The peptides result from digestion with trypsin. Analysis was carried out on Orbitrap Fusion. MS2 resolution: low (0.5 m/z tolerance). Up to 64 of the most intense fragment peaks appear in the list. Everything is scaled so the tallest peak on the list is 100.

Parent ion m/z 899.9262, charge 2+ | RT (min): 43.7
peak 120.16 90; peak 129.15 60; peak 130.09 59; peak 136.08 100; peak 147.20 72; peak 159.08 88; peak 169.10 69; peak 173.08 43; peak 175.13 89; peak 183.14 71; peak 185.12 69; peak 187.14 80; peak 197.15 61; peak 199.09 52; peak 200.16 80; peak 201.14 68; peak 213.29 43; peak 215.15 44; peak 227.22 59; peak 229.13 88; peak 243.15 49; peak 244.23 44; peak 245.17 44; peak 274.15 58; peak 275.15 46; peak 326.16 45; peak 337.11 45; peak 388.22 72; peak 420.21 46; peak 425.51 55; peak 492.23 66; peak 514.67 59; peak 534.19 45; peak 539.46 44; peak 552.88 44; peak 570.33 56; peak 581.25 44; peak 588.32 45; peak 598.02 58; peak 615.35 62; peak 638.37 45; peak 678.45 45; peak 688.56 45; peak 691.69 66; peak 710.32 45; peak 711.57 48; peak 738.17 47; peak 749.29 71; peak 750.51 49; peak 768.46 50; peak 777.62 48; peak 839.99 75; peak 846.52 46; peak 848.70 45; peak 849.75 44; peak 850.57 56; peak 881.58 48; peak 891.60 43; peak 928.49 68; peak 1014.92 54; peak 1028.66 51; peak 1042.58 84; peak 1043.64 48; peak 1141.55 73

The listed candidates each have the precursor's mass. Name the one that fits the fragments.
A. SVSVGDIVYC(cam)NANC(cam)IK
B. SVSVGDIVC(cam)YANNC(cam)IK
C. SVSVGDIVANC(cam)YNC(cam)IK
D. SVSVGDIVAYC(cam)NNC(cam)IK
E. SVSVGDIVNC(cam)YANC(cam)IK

Option E, SVSVGDIVNC(cam)YANC(cam)IK. The b and y ion matches total 7 for A, 7 for B, 7 for C, 7 for D and 9 for E.

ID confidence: almost certain, 99%
Peaks accounted for: 136.08 Imm-Y; 1042.58 y_8; 187.14 b_2; 1141.55 y_9; 147.20 y_1; 928.49 y_7; 129.15 y_1-H2O; 274.15 b_3; 768.46 y_6; 1043.64 y_8+i; 420.21 y_3